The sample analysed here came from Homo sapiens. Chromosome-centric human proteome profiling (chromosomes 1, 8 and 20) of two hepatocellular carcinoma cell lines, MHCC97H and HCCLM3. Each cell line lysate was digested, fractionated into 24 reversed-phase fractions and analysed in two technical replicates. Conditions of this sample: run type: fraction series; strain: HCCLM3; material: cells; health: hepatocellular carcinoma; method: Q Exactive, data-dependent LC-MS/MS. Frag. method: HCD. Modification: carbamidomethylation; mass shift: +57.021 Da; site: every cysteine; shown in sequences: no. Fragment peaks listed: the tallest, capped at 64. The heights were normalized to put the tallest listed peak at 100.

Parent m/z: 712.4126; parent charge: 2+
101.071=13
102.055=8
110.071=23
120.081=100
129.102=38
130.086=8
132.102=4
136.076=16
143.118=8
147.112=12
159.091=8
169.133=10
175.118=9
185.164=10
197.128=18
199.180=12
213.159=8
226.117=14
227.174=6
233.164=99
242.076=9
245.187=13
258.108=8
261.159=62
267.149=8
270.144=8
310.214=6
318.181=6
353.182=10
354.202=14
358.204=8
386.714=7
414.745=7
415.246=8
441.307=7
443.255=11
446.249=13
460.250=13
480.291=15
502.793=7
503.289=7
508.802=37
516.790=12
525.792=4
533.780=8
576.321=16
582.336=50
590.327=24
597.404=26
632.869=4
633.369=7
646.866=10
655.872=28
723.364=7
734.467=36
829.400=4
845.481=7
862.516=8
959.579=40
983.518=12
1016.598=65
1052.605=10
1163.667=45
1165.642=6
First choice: LFFGPQHRPVIL 0.99
Mods: none
Formula: C70H106N18O14
Monoisotopic mass: 1422.8136 Da
Precursor error: -2.1 ppm
From protein: Fermitin family homolog 3 (FERMT3, Q86UX7)
Taxon: Homo sapiens
Neutral mass: 1422.811 Da
Order taken from the database: P9-V10
Marked peaks: imm Q (101.071), imm H (110.071), imm F (120.081), y1 (132.102), int. PV-CO (169.133), int. VI-CO (185.164), int. PV (197.128), int. VI (213.159), int. PQ (226.117), y2-H2O (227.174), a2 (233.164), y2 (245.187), b2 (261.159), int. PVI (310.214), y4 (441.307), y8^2 (480.291), y9^2 (508.802), y10^2 (582.336), b10^2 (590.327), y5 (597.404), b11^2 (646.866), y11^2 (655.872), y6 (734.467), y7 (862.516), y8 (959.579), b8 (983.518), y9 (1016.598), y10 (1163.667)